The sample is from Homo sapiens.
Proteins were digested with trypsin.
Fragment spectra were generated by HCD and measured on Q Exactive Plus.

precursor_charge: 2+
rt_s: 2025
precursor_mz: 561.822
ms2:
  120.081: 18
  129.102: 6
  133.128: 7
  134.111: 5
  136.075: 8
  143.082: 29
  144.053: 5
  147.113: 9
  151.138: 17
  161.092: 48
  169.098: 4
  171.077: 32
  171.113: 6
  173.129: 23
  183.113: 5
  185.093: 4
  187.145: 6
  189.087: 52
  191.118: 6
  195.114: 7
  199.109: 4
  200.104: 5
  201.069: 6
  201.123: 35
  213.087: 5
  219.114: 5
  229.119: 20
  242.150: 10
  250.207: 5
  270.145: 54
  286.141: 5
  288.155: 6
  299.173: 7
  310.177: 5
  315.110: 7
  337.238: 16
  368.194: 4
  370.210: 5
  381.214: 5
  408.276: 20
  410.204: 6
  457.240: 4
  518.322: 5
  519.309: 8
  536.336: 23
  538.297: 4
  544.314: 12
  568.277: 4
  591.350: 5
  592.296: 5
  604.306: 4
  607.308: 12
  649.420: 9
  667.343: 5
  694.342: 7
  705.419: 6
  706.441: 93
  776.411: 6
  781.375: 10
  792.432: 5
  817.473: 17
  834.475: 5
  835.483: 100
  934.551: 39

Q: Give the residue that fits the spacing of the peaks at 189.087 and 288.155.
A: The difference is 99.068, which corresponds to valine (V), residue mass 99.068.

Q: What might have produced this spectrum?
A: STVEGIQASVK[+4.0251]
ID confidence: high

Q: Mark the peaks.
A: 835.483 -> y8, 706.441 -> y7, 270.145 -> b3-H2O, 189.087 -> b2, 161.092 -> a2, 934.551 -> y9, 201.123 -> internal-TV, 171.077 -> b2-H2O, 173.129 -> internal-TV-CO, 536.336 -> y5, 229.119 -> internal-VE, 408.276 -> y4, 151.138 -> y1, 817.473 -> y8-H2O, 337.238 -> y3, 242.150 -> internal-IQ, 649.420 -> y6, 519.309 -> y5-NH3, 133.128 -> y1-H2O, 299.173 -> internal-GIQ, 288.155 -> b3, 171.113 -> internal-GI, 134.111 -> y1-NH3, 518.322 -> y5-H2O, 250.207 -> y2, 286.141 -> internal-VEG, 200.104 -> internal-QA, 183.113 -> internal-TV-H2O, 370.210 -> internal-GIQA

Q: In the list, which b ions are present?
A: b2 and b3.

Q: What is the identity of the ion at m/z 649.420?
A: m/z 649.420 is due to y6, that is, the last 6 residues (IQASVK), charge 1+.